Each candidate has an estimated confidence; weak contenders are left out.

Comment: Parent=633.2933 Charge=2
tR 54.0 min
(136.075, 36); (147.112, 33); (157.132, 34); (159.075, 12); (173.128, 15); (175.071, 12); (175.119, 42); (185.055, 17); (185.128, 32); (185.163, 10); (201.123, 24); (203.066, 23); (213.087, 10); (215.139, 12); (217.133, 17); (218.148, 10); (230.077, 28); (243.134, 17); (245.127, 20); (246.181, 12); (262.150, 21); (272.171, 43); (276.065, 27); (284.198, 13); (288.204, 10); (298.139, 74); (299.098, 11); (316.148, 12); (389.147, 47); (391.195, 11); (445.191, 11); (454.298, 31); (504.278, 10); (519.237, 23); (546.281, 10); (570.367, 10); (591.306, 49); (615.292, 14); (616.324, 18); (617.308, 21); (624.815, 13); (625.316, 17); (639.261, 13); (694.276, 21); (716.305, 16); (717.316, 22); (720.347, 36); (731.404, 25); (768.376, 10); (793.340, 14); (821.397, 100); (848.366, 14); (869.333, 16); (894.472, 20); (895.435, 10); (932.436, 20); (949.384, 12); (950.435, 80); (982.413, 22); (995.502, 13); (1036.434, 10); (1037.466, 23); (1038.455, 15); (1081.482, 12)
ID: DSLETESLESR (confidence 99%)
Modifications: none | Molecular formula: C50H84N14O24 | Theoretical neutral mass: 1264.5783 Da | Precursor mass error: -4.9 ppm | Matched intensity: 37% | From protein: Ribonuclease P protein subunit p38 (Rpp38, G3GVS1) | Residues: 211-221 | Taxon: Cricetulus griseus | Neutral mass: 1264.572 Da | Residues whose order the peaks leave open: D1-S2
Interpreted peaks: y1 (175.119), y2 (262.150), y3 (391.195), y4 (504.278), y5 (591.306), y6 (720.347), y7 (821.397), y8 (950.435), b2 (203.066), b3 (316.148), b4 (445.191), y2-NH3 (245.127), y8-H2O (932.436), b2-H2O (185.055), b3-H2O (298.139), a2 (175.071)

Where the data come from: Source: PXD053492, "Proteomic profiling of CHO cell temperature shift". organism=Cricetulus griseus. Cells were lysed in RIPA buffer with sonication, then digested with trypsin by semi-automated SP3. Peptides were separated by nano C18 reversed-phase LC with a 150 min gradient and analysed by Orbitrap DDA (top 20 HCD) in positive mode. Experimental condition: strain: CHO-K1 (monoclonal antibody producing); material: cells; medium: SFM-II; treatment: temperature shift to 31 °C. Digestion protease: trypsin. Acquisition: HCD on Orbitrap Eclipse.